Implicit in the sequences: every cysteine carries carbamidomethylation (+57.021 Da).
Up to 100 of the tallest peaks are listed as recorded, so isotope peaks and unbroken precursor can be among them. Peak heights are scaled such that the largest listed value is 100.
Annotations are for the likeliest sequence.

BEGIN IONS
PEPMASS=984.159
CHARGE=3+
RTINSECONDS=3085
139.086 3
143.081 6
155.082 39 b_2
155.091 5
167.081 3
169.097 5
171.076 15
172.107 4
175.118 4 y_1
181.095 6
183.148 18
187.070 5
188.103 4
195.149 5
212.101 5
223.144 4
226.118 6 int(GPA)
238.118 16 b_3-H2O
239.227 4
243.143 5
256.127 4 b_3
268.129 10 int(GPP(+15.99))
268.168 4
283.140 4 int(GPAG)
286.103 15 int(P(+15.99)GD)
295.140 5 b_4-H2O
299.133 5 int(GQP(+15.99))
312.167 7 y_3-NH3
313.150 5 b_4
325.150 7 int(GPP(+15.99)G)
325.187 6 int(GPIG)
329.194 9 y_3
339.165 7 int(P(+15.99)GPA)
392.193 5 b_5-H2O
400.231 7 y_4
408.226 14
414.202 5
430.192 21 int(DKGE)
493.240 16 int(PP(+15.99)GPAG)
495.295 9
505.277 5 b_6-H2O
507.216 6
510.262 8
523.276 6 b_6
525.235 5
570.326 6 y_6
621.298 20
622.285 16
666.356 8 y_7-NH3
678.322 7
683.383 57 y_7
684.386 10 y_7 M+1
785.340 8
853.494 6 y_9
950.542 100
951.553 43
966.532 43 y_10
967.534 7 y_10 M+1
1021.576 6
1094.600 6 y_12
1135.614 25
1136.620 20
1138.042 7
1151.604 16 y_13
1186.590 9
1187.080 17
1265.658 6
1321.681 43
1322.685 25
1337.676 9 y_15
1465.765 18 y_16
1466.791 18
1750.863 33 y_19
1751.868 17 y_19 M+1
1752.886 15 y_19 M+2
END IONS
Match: GPTGPIGPP(+15.99)GPAGQP(+15.99)GDKGEGGAP(+15.99)GLP(+15.99)GIAGPR [very low, 35%]
Precursor neutral mass: 2949.455 Da

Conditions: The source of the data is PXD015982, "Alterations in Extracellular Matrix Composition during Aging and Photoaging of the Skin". This sample is of Homo sapiens origin. The study examines how intrinsic aging and photoaging change the proteomic composition of the human dermal extracellular matrix. Skin from six donors in two groups (likely young and aged) was sampled at the hip, the inner arm (sun-protected) and the forearm (sun-exposed). Each sample was split into sequential cellular, soluble ECM and insoluble ECM fractions, which were analysed separately. The sample: material: skin, inner arm (sun-protected); extract: insoluble ECM fraction (CNBr digest). Cleavage enzyme: trypsin. Mass spectrometer used: LTQ Orbitrap Velos.